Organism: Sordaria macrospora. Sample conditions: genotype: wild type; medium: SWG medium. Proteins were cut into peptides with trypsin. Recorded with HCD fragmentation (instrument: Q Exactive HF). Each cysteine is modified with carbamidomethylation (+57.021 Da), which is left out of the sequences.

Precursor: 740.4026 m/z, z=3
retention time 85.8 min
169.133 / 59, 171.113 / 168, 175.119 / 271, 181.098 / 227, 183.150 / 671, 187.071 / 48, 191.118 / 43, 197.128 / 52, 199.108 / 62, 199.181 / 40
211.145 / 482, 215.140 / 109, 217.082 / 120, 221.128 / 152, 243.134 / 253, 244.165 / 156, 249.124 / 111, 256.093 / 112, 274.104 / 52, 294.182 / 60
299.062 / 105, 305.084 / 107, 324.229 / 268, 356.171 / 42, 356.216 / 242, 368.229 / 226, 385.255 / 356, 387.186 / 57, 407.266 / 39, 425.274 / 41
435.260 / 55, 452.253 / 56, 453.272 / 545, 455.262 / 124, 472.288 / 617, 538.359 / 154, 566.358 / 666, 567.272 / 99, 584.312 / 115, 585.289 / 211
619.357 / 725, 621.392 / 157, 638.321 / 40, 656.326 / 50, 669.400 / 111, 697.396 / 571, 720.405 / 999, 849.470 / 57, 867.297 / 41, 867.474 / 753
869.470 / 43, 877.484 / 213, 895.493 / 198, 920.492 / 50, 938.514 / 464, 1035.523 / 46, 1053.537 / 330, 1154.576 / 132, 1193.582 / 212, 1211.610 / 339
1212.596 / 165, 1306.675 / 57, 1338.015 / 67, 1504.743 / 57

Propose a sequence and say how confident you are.
PLLELMPTLGTDAFTFSPIR (0.99)

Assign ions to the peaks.
175.119	y1
385.255	y3
472.288	y4
619.357	y5
720.405	y6
867.474	y7
938.514	y8
1053.537	y9
1154.576	y10
1211.610	y11
211.145	b2
324.229	b3
453.272	b4
566.358	b5
697.396	b6
895.493	b8
368.229	y3-NH3
455.262	y4-NH3
849.470	y7-H2O
920.492	y8-H2O
1035.523	y9-H2O
1306.675	y12-H2O
435.260	b4-H2O
877.484	b8-H2O
183.150	a2
425.274	a4
538.359	a5
669.400	a6
171.113	internal LG
181.098	internal PT-H2O
187.071	internal DA
197.128	internal TL-H2O
199.108	internal PT
215.140	internal TL
217.082	internal TD
221.128	internal FT-CO
243.134	internal LE
249.124	internal FT
256.093	internal GTD-H2O
274.104	internal GTD
356.216	internal LLE
387.186	internal LGTD
585.289	internal PTLGTD